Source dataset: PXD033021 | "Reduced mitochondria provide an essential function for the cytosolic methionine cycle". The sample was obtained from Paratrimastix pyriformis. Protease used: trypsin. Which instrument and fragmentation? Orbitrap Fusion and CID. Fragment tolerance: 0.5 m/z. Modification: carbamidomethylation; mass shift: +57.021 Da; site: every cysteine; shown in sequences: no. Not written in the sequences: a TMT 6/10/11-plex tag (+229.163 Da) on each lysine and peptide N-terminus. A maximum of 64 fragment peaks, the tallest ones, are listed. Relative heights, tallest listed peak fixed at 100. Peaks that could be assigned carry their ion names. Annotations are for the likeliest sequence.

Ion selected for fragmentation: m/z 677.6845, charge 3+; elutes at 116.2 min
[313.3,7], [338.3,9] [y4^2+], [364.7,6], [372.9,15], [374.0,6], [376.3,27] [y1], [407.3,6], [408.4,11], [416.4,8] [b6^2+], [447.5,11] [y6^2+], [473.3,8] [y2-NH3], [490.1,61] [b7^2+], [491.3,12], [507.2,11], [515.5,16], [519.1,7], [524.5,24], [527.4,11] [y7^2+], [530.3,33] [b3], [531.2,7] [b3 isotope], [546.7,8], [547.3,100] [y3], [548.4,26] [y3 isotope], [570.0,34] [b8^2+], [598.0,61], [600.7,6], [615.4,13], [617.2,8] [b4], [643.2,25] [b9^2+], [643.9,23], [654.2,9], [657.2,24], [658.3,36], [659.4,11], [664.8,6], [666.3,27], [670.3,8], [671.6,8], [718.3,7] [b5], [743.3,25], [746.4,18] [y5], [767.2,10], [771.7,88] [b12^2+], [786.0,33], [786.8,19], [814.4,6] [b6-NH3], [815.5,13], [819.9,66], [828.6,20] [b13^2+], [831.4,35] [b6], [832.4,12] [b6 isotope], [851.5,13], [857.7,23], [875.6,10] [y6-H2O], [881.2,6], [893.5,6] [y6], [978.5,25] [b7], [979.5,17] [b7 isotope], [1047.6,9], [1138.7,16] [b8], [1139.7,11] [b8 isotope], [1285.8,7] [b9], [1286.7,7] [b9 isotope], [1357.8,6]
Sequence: NDASTLFCFAQGNK
Confidence: firm
Modifications: only the fixed ones | Chemical formula: C83[13C]8H141N21[15N]2O27S | Error: +1.0 ppm | Matched intensity: 53% | Cleavages seen: 11 of 13 | Source protein: Clathrin heavy chain (PAPYR_10260, A0ABQ8U846) | Precursor neutral mass: 2030.032 Da | Stretches of unproven order: N1-A3